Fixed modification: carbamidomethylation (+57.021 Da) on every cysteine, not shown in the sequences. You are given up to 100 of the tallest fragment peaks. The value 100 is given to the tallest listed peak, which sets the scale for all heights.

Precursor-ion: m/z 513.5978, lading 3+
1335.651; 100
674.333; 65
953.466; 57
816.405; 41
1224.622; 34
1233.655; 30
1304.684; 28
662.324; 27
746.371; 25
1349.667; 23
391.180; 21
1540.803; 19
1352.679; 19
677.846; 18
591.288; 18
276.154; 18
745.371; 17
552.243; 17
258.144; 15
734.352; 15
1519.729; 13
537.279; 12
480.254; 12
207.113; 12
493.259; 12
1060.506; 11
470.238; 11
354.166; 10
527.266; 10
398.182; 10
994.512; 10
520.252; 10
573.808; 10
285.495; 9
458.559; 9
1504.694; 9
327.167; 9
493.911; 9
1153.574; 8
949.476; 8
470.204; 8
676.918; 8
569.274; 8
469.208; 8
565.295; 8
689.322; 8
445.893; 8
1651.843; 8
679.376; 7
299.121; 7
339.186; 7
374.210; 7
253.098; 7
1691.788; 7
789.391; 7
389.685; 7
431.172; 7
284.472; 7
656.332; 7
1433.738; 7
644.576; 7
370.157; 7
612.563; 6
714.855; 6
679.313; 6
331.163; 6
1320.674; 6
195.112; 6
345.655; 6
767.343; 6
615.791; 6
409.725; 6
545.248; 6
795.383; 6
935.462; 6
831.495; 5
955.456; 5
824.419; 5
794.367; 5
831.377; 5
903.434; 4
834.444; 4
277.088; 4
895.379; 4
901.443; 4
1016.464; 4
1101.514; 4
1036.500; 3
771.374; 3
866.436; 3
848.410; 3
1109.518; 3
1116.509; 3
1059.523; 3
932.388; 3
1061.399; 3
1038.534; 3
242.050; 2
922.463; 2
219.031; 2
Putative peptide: WQATVHAAPSVDEK, probability 90%
Theoretical neutral mass: 1537.7525 Da; Backbone bonds with an ion: 9 of 13; Species: Mus musculus
Fragment ions: 276.154: y2 | 391.180: y3 | 674.333: y6 | 745.371: y7 | 816.405: y8 | 953.466: y9 | 1153.574: y11 | 1224.622: y12 | 1352.679: y13 | 258.144: y2-H2O | 656.332: y6-H2O | 935.462: y9-H2O | 1335.651: y13-NH3 | 470.204: b4-NH3 | 569.274: b5-NH3 | 848.410: b8-NH3 | 327.167: AAPS internal

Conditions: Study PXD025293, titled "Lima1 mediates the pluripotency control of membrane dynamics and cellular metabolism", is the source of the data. Taxon: Mus musculus. Conditions of this sample: treatment: proximity-dependent biotinylation of Lima1 interactors; extract: anti-biotin antibody enrichment of biotinylated peptides. The peptides come from proteins digested with trypsin. Tandem mass spectra were obtained on timsTOF Pro. Fragment m/z values are singly charged equivalents where a charge could be assigned, and as recorded otherwise.